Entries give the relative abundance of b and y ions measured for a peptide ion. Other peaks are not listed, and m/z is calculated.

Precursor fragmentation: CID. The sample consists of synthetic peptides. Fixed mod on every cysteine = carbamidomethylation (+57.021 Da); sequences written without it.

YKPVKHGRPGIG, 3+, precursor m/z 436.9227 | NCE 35
(292.166,0.07) [b2],
(308.694,0.01) [b5++],
(347.193,0.14) [y7++],
(411.241,0.02) [y8++],
(509.301,1.00) [y10++],
(556.320,0.05) [y6],
(573.349,0.03) [y11++],
(616.382,0.03) [b5],
(617.364,0.02) [b11++],
(693.379,0.06) [y7]

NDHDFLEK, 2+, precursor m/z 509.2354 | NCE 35
(147.113,0.03) [y1],
(230.077,0.05) [b2],
(276.155,0.05) [y2],
(367.136,0.04) [b3],
(389.239,0.04) [y3],
(394.701,1.00) [y6++],
(436.183,0.03) [b7++],
(452.214,0.23) [y7++],
(482.163,0.15) [b4],
(536.308,0.18) [y4],
(629.231,0.05) [b5],
(651.335,0.25) [y5],
(742.315,0.12) [b6],
(788.394,0.28) [y6],
(871.358,0.24) [b7],
(903.421,0.02) [y7]

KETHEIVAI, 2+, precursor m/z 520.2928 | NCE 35
(203.139,0.09) [y2],
(302.207,0.02) [y3],
(369.693,0.06) [b6++],
(391.724,0.03) [y7++],
(415.292,0.01) [y4],
(419.227,0.23) [b7++],
(454.745,1.00) [b8++],
(496.251,0.04) [b4],
(625.294,0.04) [b5],
(681.393,0.01) [y6],
(738.378,0.13) [b6],
(782.441,0.01) [y7],
(837.446,0.28) [b7],
(908.484,0.08) [b8],
(911.483,0.02) [y8]

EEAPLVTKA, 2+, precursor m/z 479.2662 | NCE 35
(218.150,0.11) [y2],
(259.092,0.03) [b2],
(314.705,0.41) [y6++],
(319.198,1.00) [y3],
(330.130,0.02) [b3],
(350.224,0.10) [y7++],
(418.266,0.28) [y4],
(427.182,0.02) [b4],
(434.742,0.03) [b8++],
(531.350,0.05) [y5],
(540.266,0.02) [b5],
(628.403,0.28) [y6],
(639.335,0.02) [b6],
(699.440,0.09) [y7],
(740.383,0.02) [b7]

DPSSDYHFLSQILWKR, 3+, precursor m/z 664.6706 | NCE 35
(213.087,0.02) [b2],
(300.119,0.05) [b3],
(301.692,0.02) [y4++],
(303.214,0.02) [y2],
(358.234,0.02) [y5++],
(387.151,0.04) [b4],
(422.264,0.02) [y6++],
(475.188,0.02) [b8++],
(489.293,0.11) [y3],
(502.178,0.04) [b5],
(522.322,0.02) [y8++],
(531.730,0.04) [b9++],
(575.246,0.05) [b10++],
(595.856,0.07) [y9++],
(602.377,0.18) [y4],
(639.275,0.20) [b11++],
(695.817,0.07) [b12++],
(715.461,0.09) [y5],
(745.917,0.29) [y11++],
(752.359,0.04) [b13++],
(802.300,0.05) [b7],
(803.430,0.30) [y12++],
(843.520,0.05) [y6],
(845.399,0.05) [b14++],
(846.946,0.80) [y13++],
(890.462,1.00) [y14++],
(909.446,0.02) [b15++],
(930.552,0.05) [y7],
(938.989,0.04) [y15++],
(1043.636,0.04) [y8],
(1062.453,0.02) [b9]

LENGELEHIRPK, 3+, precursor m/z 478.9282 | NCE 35
(243.134,0.09) [b2],
(244.166,0.01) [y2],
(325.708,0.01) [y5++],
(446.772,0.02) [y7++],
(539.804,0.08) [y9++],
(596.825,1.00) [y10++],
(661.347,0.21) [y11++]